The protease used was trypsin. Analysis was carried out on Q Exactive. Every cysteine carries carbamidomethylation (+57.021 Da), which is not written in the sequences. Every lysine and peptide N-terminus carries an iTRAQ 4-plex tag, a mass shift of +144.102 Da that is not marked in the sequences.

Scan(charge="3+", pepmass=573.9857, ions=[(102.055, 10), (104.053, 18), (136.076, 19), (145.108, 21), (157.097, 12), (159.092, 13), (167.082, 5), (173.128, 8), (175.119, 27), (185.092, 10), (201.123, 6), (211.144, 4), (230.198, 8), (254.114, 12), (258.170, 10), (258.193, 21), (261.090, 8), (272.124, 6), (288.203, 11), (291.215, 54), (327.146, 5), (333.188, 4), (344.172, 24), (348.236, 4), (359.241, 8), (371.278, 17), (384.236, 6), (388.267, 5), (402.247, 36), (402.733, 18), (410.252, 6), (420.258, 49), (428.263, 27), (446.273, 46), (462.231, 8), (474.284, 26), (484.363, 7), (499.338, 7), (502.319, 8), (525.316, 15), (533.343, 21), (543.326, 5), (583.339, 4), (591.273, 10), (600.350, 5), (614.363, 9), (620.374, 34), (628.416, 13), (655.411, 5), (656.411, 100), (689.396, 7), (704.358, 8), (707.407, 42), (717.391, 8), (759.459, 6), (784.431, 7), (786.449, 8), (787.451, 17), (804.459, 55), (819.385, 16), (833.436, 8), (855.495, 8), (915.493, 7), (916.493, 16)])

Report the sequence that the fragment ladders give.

In neutral form, the 3+ precursor at m/z 573.9857 has a mass of 1718.935 Da.

y series, read from the C-terminus, beginning at water plus a proton (19.018):
y1 291.215: +272.197 = K(+144.10)
y2 420.258: +129.043 = E
y3 533.343: +113.085 = L/I
y4 620.374: +87.031 = S
y5 707.407: +87.033 = S
y6 804.459: +97.052 = P
Delta (MH+ - last y): 915.48 = unidentified residues

Take a proton (1.007) as the start and read the b series from the N-terminus:
b1 258.193: +257.186 = L/I with the terminal +144.10
b2 359.241: +101.048 = T
b3 446.273: +87.032 = S
b4 543.326: +97.053 = P
b5 656.411: +113.085 = L/I
b6 787.451: +131.040 = M
b7 916.493: +129.042 = E

The assignment is ITSPLMEPSSIEK, and calculation gives its mass as 1718.937 Da. Caveat: nothing in these steps tells L from I.

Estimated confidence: 99%
Labelled peaks: imm. E at 102.06 | imm. M at 104.05 | cleaved tag at 145.11 | int. SP-CO at 157.10 | int. SP-H2O at 167.08 | int. SI-CO at 173.13 | int. SP at 185.09 | int. SI at 201.12 | int. PL at 211.14 | a1 at 230.20 | int. PSS-H2O at 254.11 | y3-H2O++ at 258.17 | b1 at 258.19 | int. ME at 261.09 | int. PSS at 272.12 | y1 at 291.22 | b2 at 359.24 | y2-H2O at 402.25 | y6++ at 402.73 | y2 at 420.26 | b3-H2O at 428.26 | b3 at 446.27 | b4-H2O at 525.32 | y3 at 533.34 | b4 at 543.33 | y4 at 620.37 | a5 at 628.42 | b5 at 656.41 | y5-H2O at 689.40 | y5 at 707.41 | a6 at 759.46 | y6-H2O at 786.45 | b6 at 787.45 | y6 at 804.46 | y7-H2O at 915.49 | b7 at 916.49